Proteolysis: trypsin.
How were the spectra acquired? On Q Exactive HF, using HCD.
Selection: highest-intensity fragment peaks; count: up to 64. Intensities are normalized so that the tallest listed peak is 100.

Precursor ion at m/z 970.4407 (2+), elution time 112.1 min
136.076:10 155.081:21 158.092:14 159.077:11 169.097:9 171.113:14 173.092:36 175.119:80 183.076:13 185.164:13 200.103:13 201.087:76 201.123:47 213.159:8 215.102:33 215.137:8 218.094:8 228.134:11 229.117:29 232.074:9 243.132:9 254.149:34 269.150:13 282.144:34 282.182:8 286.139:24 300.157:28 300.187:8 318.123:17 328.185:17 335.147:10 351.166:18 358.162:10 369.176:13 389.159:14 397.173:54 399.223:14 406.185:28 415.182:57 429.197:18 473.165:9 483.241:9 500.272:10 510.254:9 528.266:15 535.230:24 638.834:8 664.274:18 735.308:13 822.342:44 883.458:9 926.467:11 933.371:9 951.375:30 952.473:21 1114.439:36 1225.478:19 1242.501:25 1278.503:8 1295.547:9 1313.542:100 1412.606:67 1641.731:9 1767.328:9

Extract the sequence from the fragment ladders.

The precursor m/z of 970.4407 at charge 2+ translates to a neutral mass of 1938.867 Da.

We read the y series from the C-terminus, starting from water plus a proton (19.018):
y1 175.119: +156.101 = R
y2 335.147: +160.028 = C(+57.02)
y3 406.185: +71.038 = A
y4 535.230: +129.045 = E
y5 664.274: +129.044 = E
y6 735.308: +71.034 = A
y7 822.342: +87.034 = S
y8 951.375: +129.033 = E
y9 1114.439: +163.064 = Y
y10 1242.501: +128.062 = Q
y11 1313.542: +71.041 = A
y12 1412.606: +99.064 = V
Subtracting the last y ion from MH+: 527.27 = residues left unassigned

b-ion ladder, read starting at the N-terminus, from a single proton (1.007):
b2 201.087: +200.080 = perhaps A + E (order unknown)
b3 300.157: +99.070 = V
b4 415.182: +115.025 = D
b5 528.266: +113.084 = L/I

Reading, N- to C-terminus: [200.080]VDLVAQYESAEEAC(+57.02)R (unresolved stretches are given as masses). L is written for L/I.

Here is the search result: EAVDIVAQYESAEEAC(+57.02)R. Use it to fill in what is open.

- EA: calculated 200.080, observed 200.080
Peptide mass: 1938.863 Da (calculated).

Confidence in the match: near certain, 99%
Fragment matches:
- imm Y, 136.076
- y1-NH3, 158.092
- int. SA, 159.077
- int. AV, 171.113
- a2, 173.092
- y1, 175.119
- b2-H2O, 183.076
- int. IV-CO, 185.164
- int. AQ, 200.103
- b2, 201.087
- int. DI-CO, 201.123
- int. IV, 213.159
- int. VD, 215.102
- int. DI, 229.117
- int. AC(+57.02), 232.074
- b3-H2O, 282.144
- int. AVD, 286.139
- b3, 300.157
- y2-NH3, 318.123
- int. VDI, 328.185
- y2, 335.147
- y3-NH3, 389.159
- b4-H2O, 397.173
- int. AVDI, 399.223
- y3, 406.185
- b4, 415.182
- a5, 500.272
- b5-H2O, 510.254
- b5, 528.266
- y4, 535.230
- y5, 664.274
- y6, 735.308
- y7, 822.342
- y8-H2O, 933.371
- y8, 951.375
- y9, 1114.439
- y10-NH3, 1225.478
- y10, 1242.501
- y11-H2O, 1295.547
- y11, 1313.542
- y12, 1412.606